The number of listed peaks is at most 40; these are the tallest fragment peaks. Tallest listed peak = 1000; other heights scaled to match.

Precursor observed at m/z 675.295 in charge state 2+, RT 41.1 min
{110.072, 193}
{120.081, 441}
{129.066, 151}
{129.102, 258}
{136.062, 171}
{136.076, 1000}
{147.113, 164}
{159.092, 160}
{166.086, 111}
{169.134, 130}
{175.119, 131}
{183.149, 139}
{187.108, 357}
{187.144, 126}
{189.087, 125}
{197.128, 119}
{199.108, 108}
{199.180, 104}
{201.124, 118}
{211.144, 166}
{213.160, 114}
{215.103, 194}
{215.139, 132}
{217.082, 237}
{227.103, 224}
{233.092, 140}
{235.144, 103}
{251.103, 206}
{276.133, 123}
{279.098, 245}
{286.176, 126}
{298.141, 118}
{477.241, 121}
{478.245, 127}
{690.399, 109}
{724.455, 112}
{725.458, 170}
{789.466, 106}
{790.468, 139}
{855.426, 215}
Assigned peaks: 147.113 = y1, 855.426 = y7, 279.098 = b2, 129.102 = y1-H2O, 251.103 = a2, 120.081 = F immonium, 136.076 = Y immonium
Peptide: YDTDPFTTFDK (90%)
Calculated mass: 1348.5823 Da
Matched intensity: 34%
Source protein: Protein SMY2 (SMY2, P32909)
Taxon: Saccharomyces cerevisiae
Residues whose order the peaks leave open: Y1-D2, T3-D4, P5-D10

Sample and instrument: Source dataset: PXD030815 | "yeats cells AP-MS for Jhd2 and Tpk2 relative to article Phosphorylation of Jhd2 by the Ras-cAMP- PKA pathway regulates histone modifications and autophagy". Sample from Saccharomyces cerevisiae. Protease for the digest: trypsin. Spectra from Q Exactive HF, fragmentation method HCD.